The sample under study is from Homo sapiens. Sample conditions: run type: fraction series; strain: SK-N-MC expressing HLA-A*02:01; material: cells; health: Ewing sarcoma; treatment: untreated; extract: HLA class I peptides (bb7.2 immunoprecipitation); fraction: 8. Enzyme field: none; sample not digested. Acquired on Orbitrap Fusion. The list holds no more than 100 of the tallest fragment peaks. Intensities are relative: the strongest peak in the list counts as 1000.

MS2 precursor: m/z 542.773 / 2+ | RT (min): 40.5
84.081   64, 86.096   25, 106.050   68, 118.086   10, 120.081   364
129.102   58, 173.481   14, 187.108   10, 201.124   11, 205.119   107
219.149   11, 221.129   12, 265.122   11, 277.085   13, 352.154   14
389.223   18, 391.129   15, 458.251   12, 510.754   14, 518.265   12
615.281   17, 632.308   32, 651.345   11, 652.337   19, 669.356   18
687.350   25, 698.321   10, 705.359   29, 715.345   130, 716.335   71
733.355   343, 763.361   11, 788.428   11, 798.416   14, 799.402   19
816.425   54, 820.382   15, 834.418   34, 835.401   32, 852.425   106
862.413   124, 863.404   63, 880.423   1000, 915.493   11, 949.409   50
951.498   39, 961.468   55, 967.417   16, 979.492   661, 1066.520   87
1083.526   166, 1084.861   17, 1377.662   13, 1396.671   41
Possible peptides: {"KLM[+15.9949]ENTFVS": 0.99}
PTMs: oxidation on M3; Formula: C47H77N11O16S; Monoisotopic mass: 1083.5270 Da; Matched intensity: 81%; Cleavages seen: 6 of 8; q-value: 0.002; Protein match: DNA replication ATP-dependent helicase/nuclease DNA2 (DNA2, P51530); Position in protein: 580-588; Taxon: Homo sapiens; Order taken from the database: K1-M3
Labelled peaks: imm(K-NH3) = 84.081, imm(L/I) = 86.096, y1+ = 106.050, imm(F) = 120.081, y2-H2O+ = 187.108, y2+ = 205.119, int M[+15.9949]E = 277.085, b3+ = 389.223, int M[+15.9949]EN = 391.129, b4+ = 518.265, b5-NH3+ = 615.281, b5+ = 632.308, b6-CH4SO+ = 669.356, a6+ = 705.359, b6-H2O+ = 715.345, b6-NH3+ = 716.335, b6+ = 733.355, b7-CH4SO+ = 816.425, a7+ = 852.425, b7-H2O+ = 862.413, b7-NH3+ = 863.404, b7+ = 880.423, b8-CH4SO+ = 915.493, a8+ = 951.498, b8+ = 979.492